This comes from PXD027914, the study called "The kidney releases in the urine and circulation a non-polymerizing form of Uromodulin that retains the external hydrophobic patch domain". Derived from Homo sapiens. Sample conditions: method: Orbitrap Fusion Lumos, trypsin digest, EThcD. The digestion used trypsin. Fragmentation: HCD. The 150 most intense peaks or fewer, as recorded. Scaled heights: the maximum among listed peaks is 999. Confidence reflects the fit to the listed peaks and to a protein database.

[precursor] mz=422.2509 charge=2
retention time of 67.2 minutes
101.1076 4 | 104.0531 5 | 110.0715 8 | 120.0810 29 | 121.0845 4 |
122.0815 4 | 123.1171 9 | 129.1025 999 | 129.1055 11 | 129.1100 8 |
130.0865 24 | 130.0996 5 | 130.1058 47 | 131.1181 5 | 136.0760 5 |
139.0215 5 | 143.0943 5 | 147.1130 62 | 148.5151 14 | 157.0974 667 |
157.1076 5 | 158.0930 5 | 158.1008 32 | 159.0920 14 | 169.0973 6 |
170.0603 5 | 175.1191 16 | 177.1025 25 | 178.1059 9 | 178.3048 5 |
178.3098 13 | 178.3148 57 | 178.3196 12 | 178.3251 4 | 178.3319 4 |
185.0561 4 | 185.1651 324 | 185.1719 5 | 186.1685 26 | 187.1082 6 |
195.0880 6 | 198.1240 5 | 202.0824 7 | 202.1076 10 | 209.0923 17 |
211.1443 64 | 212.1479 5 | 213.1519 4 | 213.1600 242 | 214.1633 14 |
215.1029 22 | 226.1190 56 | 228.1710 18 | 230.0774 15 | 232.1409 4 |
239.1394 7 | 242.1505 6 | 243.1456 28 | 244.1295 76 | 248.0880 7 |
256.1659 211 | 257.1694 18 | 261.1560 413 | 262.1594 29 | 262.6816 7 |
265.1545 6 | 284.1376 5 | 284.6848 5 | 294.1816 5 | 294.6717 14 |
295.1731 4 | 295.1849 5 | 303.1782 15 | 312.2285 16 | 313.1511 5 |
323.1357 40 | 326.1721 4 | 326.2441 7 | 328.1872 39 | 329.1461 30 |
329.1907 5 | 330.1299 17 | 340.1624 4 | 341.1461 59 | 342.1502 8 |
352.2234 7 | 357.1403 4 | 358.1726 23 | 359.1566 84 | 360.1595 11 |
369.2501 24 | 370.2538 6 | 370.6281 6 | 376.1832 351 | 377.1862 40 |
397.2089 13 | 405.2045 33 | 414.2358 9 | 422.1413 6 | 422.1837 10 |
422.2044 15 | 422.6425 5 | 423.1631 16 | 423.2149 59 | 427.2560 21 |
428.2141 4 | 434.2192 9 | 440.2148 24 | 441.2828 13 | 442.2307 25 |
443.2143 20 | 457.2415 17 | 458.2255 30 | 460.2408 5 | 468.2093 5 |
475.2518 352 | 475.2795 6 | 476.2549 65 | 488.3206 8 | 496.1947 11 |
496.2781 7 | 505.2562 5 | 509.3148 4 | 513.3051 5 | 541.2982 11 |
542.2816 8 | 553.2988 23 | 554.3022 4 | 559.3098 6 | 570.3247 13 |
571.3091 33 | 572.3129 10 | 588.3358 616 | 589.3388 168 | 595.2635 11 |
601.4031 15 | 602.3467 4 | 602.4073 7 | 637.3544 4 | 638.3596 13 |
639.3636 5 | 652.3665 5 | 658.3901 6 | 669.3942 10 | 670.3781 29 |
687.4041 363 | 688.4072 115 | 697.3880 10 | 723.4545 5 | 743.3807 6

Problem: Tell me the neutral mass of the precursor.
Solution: Taking the proton mass 1.00728 off the m/z and then multiplying by 2 gives 842.487 Da.

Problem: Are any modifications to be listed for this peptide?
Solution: Yes. To be listed: carbamylation on the N-terminus.

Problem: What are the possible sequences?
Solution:
1) [Carbamyl]-IVLVDNK (90%)

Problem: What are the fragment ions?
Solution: 101.1076 Imm-K, 129.1025 a1, 130.0865 y1-17, 147.1130 y1, 157.0974 b1, 158.1008 b1 13C, 185.1651 internal-VL-28, 186.1685 internal-VL-28 13C, 187.1082 internal-VD-28, 202.0824 internal-DN-28, 213.1600 internal-VL, 214.1633 internal-VL 13C, 215.1029 internal-VD, 228.1710 a2, 230.0774 internal-DN, 243.1456 y2-18, 244.1295 y2-17, 256.1659 b2, 257.1694 b2 13C, 261.1560 y2, 262.1594 y2 13C, 294.6717 y5^2+, 295.1731 y5^2+ 13C, 312.2285 internal-VLV, 328.1872 internal-LVD, 329.1461 internal-VDN, 329.1907 internal-LVD 13C, 358.1726 y3-18, 359.1566 y3-17, 360.1595 y3-17 13C, 369.2501 b3, 370.2538 b3 13C, 376.1832 y3, 377.1862 y3 13C, 427.2560 internal-VLVD, 442.2307 internal-LVDN, 457.2415 y4-18, 458.2255 y4-17, 475.2518 y4, 476.2549 y4 13C, 570.3247 y5-18, 571.3091 y5-17, 572.3129 y5-17 13C, 588.3358 y5, 589.3388 y5 13C, 669.3942 y6-18, 670.3781 y6-17, 687.4041 y6, 688.4072 y6 13C, 697.3880 b6

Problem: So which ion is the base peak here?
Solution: m/z 129.1025 is a1: the first residue (I), charge 1+, minus CO.

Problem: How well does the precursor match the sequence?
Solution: The error is +1.3 ppm relative to the theoretical m/z of 422.2504.

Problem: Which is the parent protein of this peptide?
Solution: Immunoglobulin J chain (JCHAIN, P01591), residues 28 to 34.